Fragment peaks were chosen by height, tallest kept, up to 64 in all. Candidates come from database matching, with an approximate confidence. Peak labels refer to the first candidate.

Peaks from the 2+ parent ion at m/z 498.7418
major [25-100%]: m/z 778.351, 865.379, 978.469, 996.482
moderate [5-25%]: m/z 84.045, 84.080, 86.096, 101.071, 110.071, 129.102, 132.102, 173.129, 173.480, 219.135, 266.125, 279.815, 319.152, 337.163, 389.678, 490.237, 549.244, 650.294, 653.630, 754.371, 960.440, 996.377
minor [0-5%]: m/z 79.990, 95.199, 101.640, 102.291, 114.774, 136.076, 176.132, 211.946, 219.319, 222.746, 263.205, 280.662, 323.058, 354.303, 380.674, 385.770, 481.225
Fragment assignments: 132.10 y1 +I | 219.14 y2 +S | 266.13 b2 +HQ | 337.16 b3 +A | 549.24 b5 +PD | 650.29 b6 +T | 778.35 b7 +Q | 389.68 b7^2 | 865.38 b8 +S | 319.15 b3-H2O | 380.67 b7-H2O^2 | 996.48 parent | 84.05 imm(Q-NH3) | 86.10 imm(L/I) | 101.07 imm(Q) | 110.07 imm(H)
Potential peptides:
1) HQAPDTQSI: confident
Mods: none
Formula: C41H65N13O16
Bonds covered: 6 of 8
Taxon: Homo sapiens
Stretches of unproven order: H1-Q2, P4-D5

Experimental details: In terms of species, the sample is from Homo sapiens. There was no protease digestion in this experiment. Spectrometer: Orbitrap Fusion.